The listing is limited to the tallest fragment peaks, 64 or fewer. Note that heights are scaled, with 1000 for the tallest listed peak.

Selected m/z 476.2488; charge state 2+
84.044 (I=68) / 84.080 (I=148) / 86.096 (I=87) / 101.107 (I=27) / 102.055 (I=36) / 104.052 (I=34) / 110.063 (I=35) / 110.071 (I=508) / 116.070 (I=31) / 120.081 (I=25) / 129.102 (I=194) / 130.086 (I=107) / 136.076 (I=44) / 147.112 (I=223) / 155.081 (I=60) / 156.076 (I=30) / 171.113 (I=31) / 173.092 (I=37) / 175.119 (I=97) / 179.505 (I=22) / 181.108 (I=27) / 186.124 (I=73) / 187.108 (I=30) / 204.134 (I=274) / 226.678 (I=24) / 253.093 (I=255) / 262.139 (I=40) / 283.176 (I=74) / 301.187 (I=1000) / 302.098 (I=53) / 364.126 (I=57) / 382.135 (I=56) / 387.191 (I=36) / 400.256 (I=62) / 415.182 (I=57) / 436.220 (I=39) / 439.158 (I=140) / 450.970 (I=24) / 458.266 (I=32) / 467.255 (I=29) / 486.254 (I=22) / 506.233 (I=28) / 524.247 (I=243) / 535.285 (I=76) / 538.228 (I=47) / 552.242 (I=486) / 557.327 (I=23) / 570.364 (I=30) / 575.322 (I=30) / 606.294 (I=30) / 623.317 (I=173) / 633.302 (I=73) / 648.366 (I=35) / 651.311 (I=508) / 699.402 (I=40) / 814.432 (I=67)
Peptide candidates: {"HDEGIVPGK": "very high, 99%"}
Calculated monoisotopic mass: 950.4821 Da; Precursor mass error: +0.9 ppm; Intensity explained: 85%; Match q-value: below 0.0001; Protein match: Peptidase M16 family potein, putative (TGME49_236210, A0A125YS93); Position in protein: 340-348; Neutral mass: 950.483 Da; Residues whose order the peaks leave open: none
Ion assignments: E-H2O immonium 84.044, K-NH3 immonium 84.080, L/I immonium 86.096, K immonium 101.107, E immonium 102.055, H immonium 110.071, y1-H2O 129.102, y1-NH3 130.086, y1 147.112, int(PG) 155.081, int(GI) 171.113, y2-H2O 186.124, y2-NH3 187.108, y2 204.134, b2 253.093, y3-H2O 283.176, y3 301.187, int(DEG) 302.098, b3-H2O 364.126, b3 382.135, y4 400.256, int(DEGI) 415.182, b4 439.158, a5 524.247, b5 552.242, y6 570.364, a6 623.317, b6-H2O 633.302, b6 651.311, y7 699.402, y8 814.432

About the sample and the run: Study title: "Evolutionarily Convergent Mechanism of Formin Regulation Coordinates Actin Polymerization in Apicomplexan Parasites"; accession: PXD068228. Organism: Toxoplasma gondii ME49. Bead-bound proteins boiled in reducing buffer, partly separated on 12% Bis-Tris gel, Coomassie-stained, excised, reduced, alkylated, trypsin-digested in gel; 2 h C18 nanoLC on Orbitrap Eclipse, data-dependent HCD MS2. The proteins had been digested by trypsin. Analysis was carried out on Orbitrap Eclipse.